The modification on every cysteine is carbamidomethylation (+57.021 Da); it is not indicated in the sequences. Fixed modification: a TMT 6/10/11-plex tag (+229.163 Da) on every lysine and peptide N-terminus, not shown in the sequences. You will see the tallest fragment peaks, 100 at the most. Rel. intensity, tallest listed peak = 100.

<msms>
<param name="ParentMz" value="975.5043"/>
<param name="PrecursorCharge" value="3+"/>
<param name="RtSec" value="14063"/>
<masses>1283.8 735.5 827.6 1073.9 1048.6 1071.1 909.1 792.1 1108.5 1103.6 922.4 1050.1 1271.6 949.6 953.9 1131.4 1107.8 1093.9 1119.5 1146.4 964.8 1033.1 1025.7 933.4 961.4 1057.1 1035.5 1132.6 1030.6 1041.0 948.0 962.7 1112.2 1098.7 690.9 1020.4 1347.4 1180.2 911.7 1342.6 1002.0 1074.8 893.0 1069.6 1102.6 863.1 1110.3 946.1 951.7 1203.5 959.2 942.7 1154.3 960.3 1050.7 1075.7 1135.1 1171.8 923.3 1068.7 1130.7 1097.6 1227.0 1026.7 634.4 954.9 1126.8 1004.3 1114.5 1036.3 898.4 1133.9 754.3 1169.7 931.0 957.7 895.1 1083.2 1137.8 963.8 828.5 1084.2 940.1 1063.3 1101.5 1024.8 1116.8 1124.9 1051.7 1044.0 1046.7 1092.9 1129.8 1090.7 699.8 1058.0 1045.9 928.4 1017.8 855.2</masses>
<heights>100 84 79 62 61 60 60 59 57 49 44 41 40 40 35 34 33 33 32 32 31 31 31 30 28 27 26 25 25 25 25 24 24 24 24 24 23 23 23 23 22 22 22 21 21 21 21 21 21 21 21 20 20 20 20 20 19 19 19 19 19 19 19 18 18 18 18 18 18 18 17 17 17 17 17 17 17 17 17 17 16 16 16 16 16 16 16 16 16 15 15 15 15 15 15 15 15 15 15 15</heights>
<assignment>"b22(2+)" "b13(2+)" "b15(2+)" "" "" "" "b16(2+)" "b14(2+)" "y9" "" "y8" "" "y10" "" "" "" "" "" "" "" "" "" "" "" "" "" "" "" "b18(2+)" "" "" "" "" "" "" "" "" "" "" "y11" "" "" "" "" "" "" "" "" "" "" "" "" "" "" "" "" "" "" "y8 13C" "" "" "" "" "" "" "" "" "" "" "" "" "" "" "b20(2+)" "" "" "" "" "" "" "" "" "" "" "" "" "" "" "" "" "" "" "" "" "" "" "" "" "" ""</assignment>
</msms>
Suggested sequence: ASLLASHGFATLALAYWGYDDLPSR (99%)
Elemental formula: C133[13C]4H203N32[15N]O38 | Matched intensity: 23% | Cleavages seen: 8 of 24 | Protein match: Bile acid-CoA:amino acid N-acyltransferase (Baat, Q63276) | Organism: Rattus norvegicus | Precursor neutral mass: 2923.491 Da | Order taken from the database: A1-A13, Y19-D20, D21-L22, P23-R25

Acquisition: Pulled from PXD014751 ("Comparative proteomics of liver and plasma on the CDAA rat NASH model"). organism=Rattus norvegicus. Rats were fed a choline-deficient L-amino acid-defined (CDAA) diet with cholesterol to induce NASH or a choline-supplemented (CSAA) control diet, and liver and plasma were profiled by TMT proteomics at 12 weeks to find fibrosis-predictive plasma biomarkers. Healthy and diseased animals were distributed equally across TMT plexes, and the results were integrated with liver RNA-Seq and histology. Sample details: strain: Han Wistar (RjHan:WI); time: 12 weeks on diet; diet: CDAA and CSAA animals mixed in one TMT plex. The protease here was trypsin. How were the spectra acquired? On Orbitrap Fusion Lumos, using CID. Fragments were measured at unit resolution, so match them within 0.5 m/z.